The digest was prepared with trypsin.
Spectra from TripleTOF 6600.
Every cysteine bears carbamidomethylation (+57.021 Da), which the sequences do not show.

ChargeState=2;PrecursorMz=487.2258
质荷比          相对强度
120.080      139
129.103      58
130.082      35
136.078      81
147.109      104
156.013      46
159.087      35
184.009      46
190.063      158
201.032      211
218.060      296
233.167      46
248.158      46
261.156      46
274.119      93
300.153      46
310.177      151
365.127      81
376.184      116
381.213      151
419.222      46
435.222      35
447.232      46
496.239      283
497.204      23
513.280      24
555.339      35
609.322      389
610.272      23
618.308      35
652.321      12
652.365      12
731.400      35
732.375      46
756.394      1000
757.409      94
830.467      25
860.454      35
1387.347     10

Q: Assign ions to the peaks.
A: y2 +YK (310.177), y3 +A (381.213), y4 +D (496.239), y5 +I (609.322), y6 +F (756.394), b2 +GC (218.060), b3 +F (365.127), y1-H2O (129.103), a2 (190.063), int(IDA) (300.153), int(FID) (376.184), immonium F (120.080), immonium Y (136.078)

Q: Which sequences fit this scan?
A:
  GCFIDAYK: almost certain

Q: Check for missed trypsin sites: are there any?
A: No, none.